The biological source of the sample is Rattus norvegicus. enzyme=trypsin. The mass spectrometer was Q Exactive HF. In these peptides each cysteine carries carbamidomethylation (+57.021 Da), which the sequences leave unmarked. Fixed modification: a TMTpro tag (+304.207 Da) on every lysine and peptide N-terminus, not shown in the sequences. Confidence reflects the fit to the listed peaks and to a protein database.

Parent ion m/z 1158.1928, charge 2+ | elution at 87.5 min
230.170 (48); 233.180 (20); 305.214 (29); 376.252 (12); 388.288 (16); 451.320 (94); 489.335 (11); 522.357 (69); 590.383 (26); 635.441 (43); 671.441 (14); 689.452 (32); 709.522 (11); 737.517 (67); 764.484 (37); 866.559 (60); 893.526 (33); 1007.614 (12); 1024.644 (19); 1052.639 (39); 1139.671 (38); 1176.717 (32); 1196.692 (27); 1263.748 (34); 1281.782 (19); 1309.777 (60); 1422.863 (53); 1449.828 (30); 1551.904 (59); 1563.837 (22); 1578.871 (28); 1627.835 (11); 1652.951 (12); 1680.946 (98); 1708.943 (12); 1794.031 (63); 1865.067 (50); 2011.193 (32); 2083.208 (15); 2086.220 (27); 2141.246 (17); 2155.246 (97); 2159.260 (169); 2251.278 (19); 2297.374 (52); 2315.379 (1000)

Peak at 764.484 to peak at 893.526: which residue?
A residue mass of 129.043, that of glutamate (E), matches the observed gap of 129.042.

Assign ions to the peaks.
{"y1 +K": 451.320, "y2 +A": 522.357, "y3 +L": 635.441, "y4 +E": 764.484, "y5 +E": 893.526, "y8 +GLL": 1176.717, "y9 +S": 1263.748, "y10 +W": 1449.828, "y11 +E": 1578.871, "b1 +K": 737.517, "b2 +E": 866.559, "b3 +W": 1052.639, "b4 +S": 1139.671, "b5 +G": 1196.692, "b6 +L": 1309.777, "b7 +L": 1422.863, "b8 +E": 1551.904, "b9 +E": 1680.946, "b10 +L": 1794.031, "b11 +A": 1865.067, "a1": 709.522, "a3": 1024.644, "a6": 1281.782, "a9": 1652.951, "parent": 2315.379, "intact tag": 305.214}

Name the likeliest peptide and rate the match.
- KEWSGLLEELAK, secure

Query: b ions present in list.
b1, b2, b3, b4, b5, b6, b7, b8, b9, b10 and b11.